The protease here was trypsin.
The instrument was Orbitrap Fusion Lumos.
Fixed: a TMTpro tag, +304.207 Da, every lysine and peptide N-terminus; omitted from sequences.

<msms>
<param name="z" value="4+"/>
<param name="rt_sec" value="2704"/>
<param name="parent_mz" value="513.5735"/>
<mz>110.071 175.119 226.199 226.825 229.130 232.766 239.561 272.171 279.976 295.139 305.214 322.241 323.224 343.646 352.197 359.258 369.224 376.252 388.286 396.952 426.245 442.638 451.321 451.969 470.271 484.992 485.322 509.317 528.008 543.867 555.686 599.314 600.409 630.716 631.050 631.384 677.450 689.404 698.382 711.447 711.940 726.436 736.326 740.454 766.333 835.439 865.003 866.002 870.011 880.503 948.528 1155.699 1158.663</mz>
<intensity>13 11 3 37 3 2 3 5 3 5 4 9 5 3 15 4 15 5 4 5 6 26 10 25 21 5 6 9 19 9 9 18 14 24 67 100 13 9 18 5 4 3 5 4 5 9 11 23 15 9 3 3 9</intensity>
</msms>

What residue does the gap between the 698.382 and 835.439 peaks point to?
Observed 137.057, residue mass 137.059, matched to histidine (H).

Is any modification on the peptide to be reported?
The answer is no.

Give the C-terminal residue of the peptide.
Arginine, i.e. R.

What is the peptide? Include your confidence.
{"KRPLLHVETPPR": "very high, 99%"}

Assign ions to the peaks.
451.969 b6^3 | 470.271 y4 | 528.008 b8^3 | 698.382 y6 | 599.314 y5 | 352.197 y3-NH3 | 369.224 y3 | 600.409 b5-NH3^2 | 677.450 b6^2 | 110.071 immonium H | 175.119 y1 | 835.439 y7 | 509.317 prec-NH3^4 | 543.867 b4-NH3^2 | 1158.663 y10 | 484.992 b7^3 | 272.171 y2 | 305.214 cleaved tag | 948.528 y8

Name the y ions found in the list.
y1, y2, y3, y4, y5, y6, y7, y8 and y10.